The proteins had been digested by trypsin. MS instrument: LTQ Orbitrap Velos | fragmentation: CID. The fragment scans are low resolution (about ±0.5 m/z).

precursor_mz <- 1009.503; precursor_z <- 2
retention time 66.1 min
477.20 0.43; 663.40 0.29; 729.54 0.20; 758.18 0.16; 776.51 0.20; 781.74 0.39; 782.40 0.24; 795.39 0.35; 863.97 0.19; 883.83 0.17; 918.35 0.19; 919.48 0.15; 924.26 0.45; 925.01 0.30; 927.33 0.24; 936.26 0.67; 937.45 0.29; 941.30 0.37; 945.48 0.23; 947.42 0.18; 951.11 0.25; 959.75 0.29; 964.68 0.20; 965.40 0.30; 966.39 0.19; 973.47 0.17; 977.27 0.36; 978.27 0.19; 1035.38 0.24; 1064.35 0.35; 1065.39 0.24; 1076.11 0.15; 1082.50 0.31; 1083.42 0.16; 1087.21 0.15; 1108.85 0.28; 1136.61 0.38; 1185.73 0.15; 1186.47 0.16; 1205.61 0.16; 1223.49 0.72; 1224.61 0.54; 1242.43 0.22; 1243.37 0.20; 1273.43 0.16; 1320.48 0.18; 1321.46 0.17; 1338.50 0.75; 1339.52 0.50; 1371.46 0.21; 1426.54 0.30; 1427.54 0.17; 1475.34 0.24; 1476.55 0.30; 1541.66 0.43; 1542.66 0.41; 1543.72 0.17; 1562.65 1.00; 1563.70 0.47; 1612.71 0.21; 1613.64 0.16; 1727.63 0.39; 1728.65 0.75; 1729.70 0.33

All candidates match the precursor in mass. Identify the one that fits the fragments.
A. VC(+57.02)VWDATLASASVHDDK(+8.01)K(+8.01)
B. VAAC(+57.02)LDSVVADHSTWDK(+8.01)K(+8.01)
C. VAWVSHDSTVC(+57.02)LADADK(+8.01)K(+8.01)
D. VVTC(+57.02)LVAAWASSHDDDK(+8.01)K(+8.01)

VAWVSHDSTVC(+57.02)LADADK(+8.01)K(+8.01), option C. Totals of matched b and y ions: 6 for A, 7 for B, 21 for C and 5 for D.

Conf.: secure
Annotated peaks:
| m/z | ion |
|---|---|
| 477.20 | y4 |
| 663.40 | y6 |
| 776.51 | y7 |
| 781.74 | y14++ |
| 795.39 | b7 |
| 918.35 | y8-H2O |
| 924.26 | y16++ |
| 936.26 | y8 |
| 937.45 | y8 isotope |
| 951.11 | y17-H2O++ |
| 965.40 | b9-H2O |
| 966.39 | b9-H2O isotope |
| 1035.38 | y9 |
| 1064.35 | b10-H2O |
| 1065.39 | b10-H2O isotope |
| 1082.50 | b10 |
| 1083.42 | b10 isotope |
| 1136.61 | y10 |
| 1205.61 | y11-H2O |
| 1223.49 | y11 |
| 1224.61 | y11 isotope |
| 1242.43 | b11 |
| 1243.37 | b11 isotope |
| 1320.48 | y12-H2O |
| 1321.46 | y12-H2O isotope |
| 1338.50 | y12 |
| 1339.52 | y12 isotope |
| 1426.54 | b13 |
| 1427.54 | b13 isotope |
| 1541.66 | b14 |
| 1542.66 | b14 isotope |
| 1562.65 | y14 |
| 1563.70 | y14 isotope |
| 1612.71 | b15 |
| 1613.64 | b15 isotope |
| 1727.63 | b16 |